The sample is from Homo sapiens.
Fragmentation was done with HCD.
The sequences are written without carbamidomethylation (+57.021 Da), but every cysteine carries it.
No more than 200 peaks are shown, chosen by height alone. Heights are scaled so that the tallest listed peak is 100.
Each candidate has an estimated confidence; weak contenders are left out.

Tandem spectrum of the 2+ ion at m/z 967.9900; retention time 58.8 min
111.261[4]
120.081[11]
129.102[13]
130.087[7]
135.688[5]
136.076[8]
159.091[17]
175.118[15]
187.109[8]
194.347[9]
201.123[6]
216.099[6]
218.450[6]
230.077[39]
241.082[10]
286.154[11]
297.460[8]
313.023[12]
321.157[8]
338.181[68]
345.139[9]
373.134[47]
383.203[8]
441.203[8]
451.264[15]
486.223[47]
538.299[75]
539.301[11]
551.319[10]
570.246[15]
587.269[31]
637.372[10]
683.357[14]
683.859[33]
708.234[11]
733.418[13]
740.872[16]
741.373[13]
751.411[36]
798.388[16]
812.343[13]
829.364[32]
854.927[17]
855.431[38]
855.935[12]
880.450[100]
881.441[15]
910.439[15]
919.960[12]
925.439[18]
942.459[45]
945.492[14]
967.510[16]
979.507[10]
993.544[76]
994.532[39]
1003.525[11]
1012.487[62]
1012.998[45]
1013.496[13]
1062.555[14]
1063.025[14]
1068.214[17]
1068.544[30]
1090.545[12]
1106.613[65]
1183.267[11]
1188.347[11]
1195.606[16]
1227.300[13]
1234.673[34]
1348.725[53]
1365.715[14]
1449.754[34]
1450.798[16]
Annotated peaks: {"880.450": "y7", "993.544": "y8", "538.299": "y4", "338.181": "y2", "1106.613": "y9", "1348.725": "y11", "373.134": "b3", "486.223": "b4", "942.459": "b8", "230.077": "int(DN)", "751.411": "y6", "1449.754": "y12", "1234.673": "y10", "829.364": "b7", "587.269": "b5", "925.439": "b8-NH3", "570.246": "b5-NH3", "175.118": "y1", "451.264": "y3", "812.343": "b7-NH3", "539.301": "y4 M+1", "241.082": "b2-H2O", "637.372": "y5", "345.139": "a3", "136.076": "immonium Y", "187.109": "int(VS)", "321.157": "y2-NH3", "201.123": "int(SI)", "216.099": "int(TN)"}
Sequence: [Acetyl]-TDNLTNQLIENVSIYR
Est. probability: 0.99
Modified residues: acetylation on the N-terminus | Elemental formula: C83H135N23O30 | Theoretical neutral mass: 1933.9745 Da | Precursor error: -4.7 ppm | Explained intensity: 56% | Measured neutral mass: 1933.965 Da | Order not shown by the fragments: T1-N3